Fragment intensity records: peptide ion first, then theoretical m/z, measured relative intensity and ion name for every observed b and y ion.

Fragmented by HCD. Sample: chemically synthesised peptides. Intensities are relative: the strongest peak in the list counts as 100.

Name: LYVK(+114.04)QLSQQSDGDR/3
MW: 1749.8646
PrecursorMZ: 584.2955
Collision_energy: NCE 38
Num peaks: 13
175.119 98 y1
277.155 53 b2
290.146 6 y2
347.167 100 y3
376.223 6 b3
462.194 25 y4
549.226 78 y5
677.285 61 y6
688.332 7 y11^2
805.344 32 y7
892.375 78 y8
1005.460 48 y9
1133.518 38 y10

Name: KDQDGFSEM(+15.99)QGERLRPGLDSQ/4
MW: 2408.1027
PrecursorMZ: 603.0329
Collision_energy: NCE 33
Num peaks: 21
147.076 100 y1
234.108 22 y2
244.129 22 b2
272.622 5 b5^2
372.188 16 b3
389.672 5 b7^2
487.215 28 b4
521.294 4 y9^2
544.236 49 b5
598.613 3 b15^3
614.326 16 y11^2
616.294 5 y6
678.355 28 y12^2
687.665 4 b18^3
691.305 27 b6
726.008 74 b19^3
751.873 27 y13^2
755.018 45 b20^3
816.394 15 y14^2
859.910 24 y15^2
907.379 6 b8

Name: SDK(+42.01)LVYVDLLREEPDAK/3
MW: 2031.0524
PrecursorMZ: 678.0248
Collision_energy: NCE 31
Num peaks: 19
147.113 16 y1
203.066 5 b2
218.150 48 y2
373.172 80 b3
430.230 20 y4
486.256 13 b4
535.796 11 y9^2
585.324 5 b5
593.309 14 y10^2
642.843 27 y11^2
724.375 91 y12^2
773.909 100 y13^2
830.451 67 y14^2
915.504 15 y15^2
957.500 6 y8
1070.584 4 y9
1185.611 17 y10
1284.679 10 y11
1447.743 9 y12

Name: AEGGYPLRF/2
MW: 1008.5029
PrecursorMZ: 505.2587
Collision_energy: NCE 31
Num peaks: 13
166.086 5 y1
201.087 23 b2
258.108 3 b3
266.666 6 y4^2
315.130 3 b4
322.187 2 y2
348.197 1 y5^2
435.271 3 y3
532.324 62 y4
695.388 8 y5
752.409 11 y6
809.430 100 y7
938.473 4 y8

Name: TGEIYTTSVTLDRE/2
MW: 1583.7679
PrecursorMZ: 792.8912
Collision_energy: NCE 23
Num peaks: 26
148.060 3 y1
159.076 13 b2
288.119 93 b3
304.162 10 y2
401.203 60 b4
419.188 17 y3
532.273 16 y4
564.266 34 b5
592.793 3 y10^2
633.320 56 y5
649.335 7 y11^2
665.314 16 b6
713.857 4 y12^2
719.365 16 b13^2
732.389 25 y6
742.367 2 y13^2
766.362 9 b7
819.421 48 y7
853.394 6 b8
920.468 55 y8
952.462 5 b9
1021.516 95 y9
1053.510 4 b10
1184.579 100 y10
1281.621 1 b12
1297.663 17 y11

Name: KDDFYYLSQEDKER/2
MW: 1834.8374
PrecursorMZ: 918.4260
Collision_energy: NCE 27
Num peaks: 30
175.119 24 y1
244.129 16 b2
304.162 8 y2
359.156 33 b3
432.257 46 y3
506.225 19 b4
547.283 16 y4
584.286 3 y9^2
665.817 7 y10^2
669.288 36 b5
676.326 14 y5
739.352 23 y11^2
796.865 50 y12^2
804.385 35 y6
832.351 34 b6
854.378 43 y13^2
891.417 100 y7
945.435 39 b7
1004.501 85 y8
1032.467 10 b8
1160.526 5 b9
1167.564 92 y9
1289.568 6 b10
1330.627 52 y10
1404.595 22 b11
1477.696 28 y11
1532.690 3 b12
1592.723 10 y12
1661.733 8 b13
1707.750 10 y13